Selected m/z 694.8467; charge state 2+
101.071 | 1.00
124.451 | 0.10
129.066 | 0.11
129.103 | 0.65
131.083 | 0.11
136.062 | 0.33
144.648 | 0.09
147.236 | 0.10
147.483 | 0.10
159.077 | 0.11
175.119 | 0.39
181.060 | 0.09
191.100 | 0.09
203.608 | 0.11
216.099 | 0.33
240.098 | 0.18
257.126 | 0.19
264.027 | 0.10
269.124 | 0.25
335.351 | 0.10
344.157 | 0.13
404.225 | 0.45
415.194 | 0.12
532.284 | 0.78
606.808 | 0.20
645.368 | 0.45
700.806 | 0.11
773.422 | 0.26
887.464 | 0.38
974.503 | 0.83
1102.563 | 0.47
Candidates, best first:
1. ASQQSNQIQTQR, 99%
Modifications: none
Formula: C54H93N21O22
Theoretical neutral mass: 1387.6804 Da
Precursor mass error: -1.1 ppm
Cleavages seen: 9 of 11
Protein: CTD small phosphatase-like protein 2 (CTDSPL2, Q05D32)
Protein's organism: Homo sapiens
Observed mass: 1387.679 Da
Stretches of unproven order: A1-S2, T10-Q11
Assignments:
101.071 | 1.00 = imm. Q
124.451 | 0.10 = ?
129.066 | 0.11 = ?
129.103 | 0.65 = ?
131.083 | 0.11 = a(2)
136.062 | 0.33 = ?
144.648 | 0.09 = ?
147.236 | 0.10 = ?
147.483 | 0.10 = ?
159.077 | 0.11 = b(2)
175.119 | 0.39 = y(1)
181.060 | 0.09 = ?
191.100 | 0.09 = ?
203.608 | 0.11 = ?
216.099 | 0.33 = int SQ
240.098 | 0.18 = ?
257.126 | 0.19 = int QQ
264.027 | 0.10 = ?
269.124 | 0.25 = b(3)-H2O
335.351 | 0.10 = ?
344.157 | 0.13 = int SQQ
404.225 | 0.45 = y(3)
415.194 | 0.12 = b(4)
532.284 | 0.78 = y(4)
606.808 | 0.20 = y(10)-H2O++
645.368 | 0.45 = y(5)
700.806 | 0.11 = ?
773.422 | 0.26 = y(6)
887.464 | 0.38 = y(7)
974.503 | 0.83 = y(8)
1102.563 | 0.47 = y(9)

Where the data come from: Species listed for the study: Homo sapiens and Mus musculus. Enzyme: trypsin. Recorded on Q Exactive.